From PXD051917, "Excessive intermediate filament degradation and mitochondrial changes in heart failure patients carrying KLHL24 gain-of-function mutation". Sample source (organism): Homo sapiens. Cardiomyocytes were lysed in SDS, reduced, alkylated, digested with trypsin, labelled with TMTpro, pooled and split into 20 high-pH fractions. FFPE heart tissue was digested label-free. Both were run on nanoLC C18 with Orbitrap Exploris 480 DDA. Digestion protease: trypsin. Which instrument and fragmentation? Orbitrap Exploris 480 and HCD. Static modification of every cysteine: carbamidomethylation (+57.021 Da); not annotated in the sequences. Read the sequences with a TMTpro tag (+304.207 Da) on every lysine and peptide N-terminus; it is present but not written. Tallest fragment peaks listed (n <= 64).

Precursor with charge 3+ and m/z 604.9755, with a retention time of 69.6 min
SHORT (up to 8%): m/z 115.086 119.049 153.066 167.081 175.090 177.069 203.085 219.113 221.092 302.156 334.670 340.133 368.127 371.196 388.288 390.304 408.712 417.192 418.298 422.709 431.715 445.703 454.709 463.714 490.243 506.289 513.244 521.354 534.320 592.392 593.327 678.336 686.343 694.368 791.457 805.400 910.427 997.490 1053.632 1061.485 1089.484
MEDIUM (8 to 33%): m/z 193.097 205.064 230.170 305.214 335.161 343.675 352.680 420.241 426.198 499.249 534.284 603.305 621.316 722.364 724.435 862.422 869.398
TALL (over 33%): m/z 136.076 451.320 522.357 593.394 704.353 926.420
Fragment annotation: 136.076: immonium Y, 175.090: internal-MA-CO, 177.069: internal-M(ox)G-CO, 193.097: internal-GY-CO, 203.085: internal-MA, 205.064: internal-M(ox)G, 221.092: internal-GY, 305.214: intact tag, 368.127: internal-M(ox)GY, 420.241: b_1+, 451.320: y_1+, 506.289: a_2+, 522.357: y_2+, 534.284: b_2+, 593.327: a_3+, 593.394: y_3+, 603.305: b_3-H2O+, 621.316: b_3+, 694.368: a_4+, 704.353: b_4-H2O+, 722.364: b_4+, 724.435: y_4+, 805.400: b_5-CH4SO+, 862.422: b_6-CH4SO+, 869.398: b_5+, 926.420: b_6+, 1061.485: a_7+, 1089.484: b_7+
Leading candidate: DNSTM(ox)GYMAAK (almost certain)
Precursor mass error: +0.2 ppm | Bond coverage: 10 of 10 | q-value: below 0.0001 | Protein's organism: Homo sapiens | Stretches of unproven order: none